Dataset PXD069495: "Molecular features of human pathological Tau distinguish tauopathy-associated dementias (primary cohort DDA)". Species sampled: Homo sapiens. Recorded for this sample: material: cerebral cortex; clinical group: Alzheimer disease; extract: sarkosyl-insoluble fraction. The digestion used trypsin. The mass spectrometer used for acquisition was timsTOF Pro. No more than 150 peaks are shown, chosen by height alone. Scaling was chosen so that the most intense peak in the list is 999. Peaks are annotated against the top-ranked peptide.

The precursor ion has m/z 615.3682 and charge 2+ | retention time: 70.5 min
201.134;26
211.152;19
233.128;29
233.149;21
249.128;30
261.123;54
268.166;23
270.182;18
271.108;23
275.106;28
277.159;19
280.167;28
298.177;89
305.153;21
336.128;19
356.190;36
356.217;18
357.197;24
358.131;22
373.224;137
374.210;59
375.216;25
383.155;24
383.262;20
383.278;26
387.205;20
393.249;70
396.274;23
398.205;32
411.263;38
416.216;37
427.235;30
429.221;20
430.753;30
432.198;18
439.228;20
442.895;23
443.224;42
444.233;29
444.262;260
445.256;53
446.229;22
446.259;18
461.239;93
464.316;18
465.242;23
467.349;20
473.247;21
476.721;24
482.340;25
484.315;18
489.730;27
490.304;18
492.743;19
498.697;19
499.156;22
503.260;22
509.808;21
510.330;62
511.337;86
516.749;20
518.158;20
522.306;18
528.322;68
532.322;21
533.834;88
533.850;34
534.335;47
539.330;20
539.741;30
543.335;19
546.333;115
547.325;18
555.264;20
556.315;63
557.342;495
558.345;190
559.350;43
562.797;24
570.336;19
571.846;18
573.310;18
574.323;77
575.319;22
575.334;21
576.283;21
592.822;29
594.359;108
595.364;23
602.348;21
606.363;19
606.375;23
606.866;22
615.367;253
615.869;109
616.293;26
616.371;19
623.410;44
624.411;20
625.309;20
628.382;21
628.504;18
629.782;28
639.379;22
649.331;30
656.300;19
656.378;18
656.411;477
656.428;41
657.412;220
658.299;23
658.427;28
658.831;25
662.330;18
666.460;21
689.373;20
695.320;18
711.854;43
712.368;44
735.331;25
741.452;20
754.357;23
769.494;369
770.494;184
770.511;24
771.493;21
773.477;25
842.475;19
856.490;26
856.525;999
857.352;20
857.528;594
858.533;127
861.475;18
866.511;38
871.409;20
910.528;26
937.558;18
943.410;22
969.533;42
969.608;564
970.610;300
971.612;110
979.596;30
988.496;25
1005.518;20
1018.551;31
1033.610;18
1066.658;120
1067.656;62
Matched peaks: 373.22 -> y3 +PTR; 444.26 -> y4 +A; 557.34 -> y5 +L; 656.41 -> y6 +V; 769.49 -> y7 +L; 856.53 -> y8 +S; 969.61 -> y9 +I; 1066.66 -> y10 +P; 533.83 -> y10²⁺; 261.12 -> b2 +YP; 374.21 -> b3 +I; 461.24 -> b4 +S; 574.32 -> b5 +L; 356.19 -> y3-NH3; 427.24 -> y4-NH3; 539.33 -> y5-H2O; 639.38 -> y6-NH3; 443.22 -> b4-H2O; 556.32 -> b5-H2O; 233.13 -> a2; 546.33 -> a5; 606.36 -> prec-H2O²⁺; 615.37 -> prec²⁺; 280.17 -> int. PIS-H2O; 298.18 -> int. PIS; 411.26 -> int. PISL; 510.33 -> int. PISLV; 623.41 -> int. PISLVL; 375.22 -> b3 M+1; 534.34 -> y10²⁺ M+1; 558.35 -> y5 M+1; 559.35 -> y5 M+2; 606.87 -> prec-H2O²⁺ M+1; 615.87 -> prec²⁺ M+1; 616.37 -> prec²⁺ M+2; 624.41 -> int. PISLVL M+1; 657.41 -> y6 M+1; 770.49 -> y7 M+1; 771.49 -> y7 M+2; 857.53 -> y8 M+1; 858.53 -> y8 M+2; 970.61 -> y9 M+1; 971.61 -> y9 M+2; 1067.66 -> y10 M+1
Best candidate: YPISLVLAPTR [99%]
Mods: none; Precursor mass error: +3.2 ppm; Explained intensity: 71%; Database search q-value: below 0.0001; Specificity: one end was not made by the enzyme; Residues the ladder does not order: P9-R11